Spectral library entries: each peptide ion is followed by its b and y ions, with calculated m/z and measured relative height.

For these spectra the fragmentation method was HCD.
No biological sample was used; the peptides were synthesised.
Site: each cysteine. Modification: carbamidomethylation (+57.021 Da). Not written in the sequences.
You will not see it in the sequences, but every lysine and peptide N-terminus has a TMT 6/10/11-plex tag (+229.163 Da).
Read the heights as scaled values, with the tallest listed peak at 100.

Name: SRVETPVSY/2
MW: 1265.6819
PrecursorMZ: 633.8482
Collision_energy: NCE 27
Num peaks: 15
182.08 20 y1
269.11 52 y2
351.21 12 b4^2
401.73 15 b5^2
450.26 5 b6^2
465.23 20 y4
473.30 2 b2
499.80 99 b7^2
543.31 100 b8^2
566.28 11 y5
572.37 3 b3
701.41 17 b4
802.46 22 b5
998.58 58 b7
1085.62 13 b8

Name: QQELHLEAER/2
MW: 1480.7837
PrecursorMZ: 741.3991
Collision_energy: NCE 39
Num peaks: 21
175.12 100 y1
304.16 5 y2
358.23 38 b1
375.20 41 y3
433.24 46 b5^2
486.29 18 b2
489.78 8 b6^2
504.24 11 y4
554.30 18 b7^2
589.82 7 b8^2
615.33 54 b3
617.33 16 y5
654.34 9 b9^2
728.41 62 b4
754.38 16 y6
865.47 21 b5
867.47 18 y7
978.56 6 b6
996.51 9 y8
1107.60 12 b7
1124.57 17 y9

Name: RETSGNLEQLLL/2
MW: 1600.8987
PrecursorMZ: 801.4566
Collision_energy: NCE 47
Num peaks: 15
132.10 4 y1
245.19 8 y2
386.27 16 b1
437.73 100 b6^2
494.27 24 b7^2
515.31 4 b2
558.80 49 b8^2
622.83 18 b9^2
760.42 11 b5
874.46 65 b6
986.55 3 y9
987.54 11 b7
1116.58 31 b8
1216.64 12 y11
1244.64 6 b9

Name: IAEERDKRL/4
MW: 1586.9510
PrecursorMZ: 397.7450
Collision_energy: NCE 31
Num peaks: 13
306.20 9 y5^3
323.23 39 y3^2
343.25 18 b1
349.22 100 y6^3
380.75 8 y4^2
414.29 19 b2
414.74 3 b5^2
415.91 3 y8^3
434.26 3 b7^3
472.26 36 b6^2
543.33 36 b3
623.36 2 y8^2
672.38 1 b4